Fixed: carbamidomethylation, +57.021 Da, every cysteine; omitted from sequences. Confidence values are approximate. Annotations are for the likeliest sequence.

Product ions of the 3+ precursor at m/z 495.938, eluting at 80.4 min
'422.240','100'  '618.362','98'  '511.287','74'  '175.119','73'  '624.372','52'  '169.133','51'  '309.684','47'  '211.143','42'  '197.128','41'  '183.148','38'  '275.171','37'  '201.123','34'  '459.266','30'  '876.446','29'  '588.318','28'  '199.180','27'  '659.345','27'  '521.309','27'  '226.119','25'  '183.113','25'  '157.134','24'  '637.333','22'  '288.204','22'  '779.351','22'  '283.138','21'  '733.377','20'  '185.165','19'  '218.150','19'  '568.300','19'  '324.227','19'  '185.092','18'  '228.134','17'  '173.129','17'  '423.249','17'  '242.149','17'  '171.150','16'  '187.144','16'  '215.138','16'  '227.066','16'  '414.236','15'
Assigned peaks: y2 (218.150), y3 (275.171), y4 (422.240), y5 (521.309), y6 (618.362), y6 2+ (309.684), b5 (511.287), b6 (624.372), y2-NH3 (201.123), b3-H2O (283.138), internal-PV-CO (169.133), internal-PL-CO (183.148), internal-PV (197.128), internal-PL (211.143), internal-PLL (324.227), internal-PLLED (568.300)
Candidate: N(deam)GKPLLEDPVFGAK (95%)
Modified residues: deamidation on N1; Formula: C68H108N16O21; Calculated monoisotopic mass: 1484.7875 Da; Bond coverage: 7 of 13; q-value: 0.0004; Source protein: Acyl-CoA dehydrogenase (Rmet_0944, Q1LPU6); Location: 273-286

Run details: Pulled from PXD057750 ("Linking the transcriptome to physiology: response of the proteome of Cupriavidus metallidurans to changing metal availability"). Organism(s): Cupriavidus metallidurans CH34. Sample details: medium: Tris-buffered mineral salt medium with sodium gluconate. The peptides come from proteins digested with trypsin. Spectra were acquired by HCD fragmentation; the instrument was Orbitrap Exploris 480.